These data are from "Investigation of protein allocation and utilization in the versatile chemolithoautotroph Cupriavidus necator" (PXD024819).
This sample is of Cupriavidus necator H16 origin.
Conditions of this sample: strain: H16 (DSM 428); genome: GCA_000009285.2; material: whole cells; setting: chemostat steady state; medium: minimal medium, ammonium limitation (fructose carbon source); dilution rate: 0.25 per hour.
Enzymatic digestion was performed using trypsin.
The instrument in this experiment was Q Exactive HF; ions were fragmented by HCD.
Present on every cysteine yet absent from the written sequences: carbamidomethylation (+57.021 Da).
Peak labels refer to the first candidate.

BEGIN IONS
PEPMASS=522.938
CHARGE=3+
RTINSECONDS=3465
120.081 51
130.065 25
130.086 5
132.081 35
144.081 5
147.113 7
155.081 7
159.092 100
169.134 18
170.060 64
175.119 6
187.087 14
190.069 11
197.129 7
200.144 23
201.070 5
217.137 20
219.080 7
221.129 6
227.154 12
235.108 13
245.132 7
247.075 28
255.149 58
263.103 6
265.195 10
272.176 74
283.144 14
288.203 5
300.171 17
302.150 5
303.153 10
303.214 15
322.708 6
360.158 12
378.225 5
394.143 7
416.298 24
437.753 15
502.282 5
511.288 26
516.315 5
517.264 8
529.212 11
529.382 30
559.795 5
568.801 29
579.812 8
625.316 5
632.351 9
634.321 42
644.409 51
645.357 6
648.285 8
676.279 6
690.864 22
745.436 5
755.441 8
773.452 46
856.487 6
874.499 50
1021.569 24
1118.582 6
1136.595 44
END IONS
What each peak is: 120.08 = Imm-F | 130.09 = y1-NH3 | 147.11 = y1 | 159.09 = Imm-W | 217.14 = internal LM-CO | 219.08 = internal MD-CO | 235.11 = internal DF-CO | 245.13 = internal LM | 247.08 = internal MD | 263.10 = internal DF | 265.20 = y4++ | 272.18 = a2 | 300.17 = b2 | 303.21 = y2 | 322.71 = y5++ | 360.16 = internal LMD | 378.23 = y6-H2O++ | 394.14 = internal MDF | 416.30 = y3 | 437.75 = y7++ | 502.28 = y8-H2O++ | 511.29 = y8++ | 517.26 = precursor-NH3+++ | 529.38 = y4 | 559.80 = y9-H2O++ | 568.80 = y9++ | 625.32 = y10-H2O++ | 634.32 = y10++ | 644.41 = y5 | 690.86 = y11++ | 755.44 = y6-H2O | 773.45 = y6 | 856.49 = y7-H2O | 874.50 = y7 | 1021.57 = y8 | 1118.58 = y9-H2O | 1136.60 = y9
ID: WLMDFTEDLIRK
How sure: very strong
Modified residues: none
Elemental formula: C72H111N17O20S
Explained intensity: 68%
Backbone bonds with an ion: 11 of 11
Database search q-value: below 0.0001
Source protein: Lysine--tRNA ligase (lysS, Q0KCG3)
Position in protein: 294-305
Protein's organism: Cupriavidus necator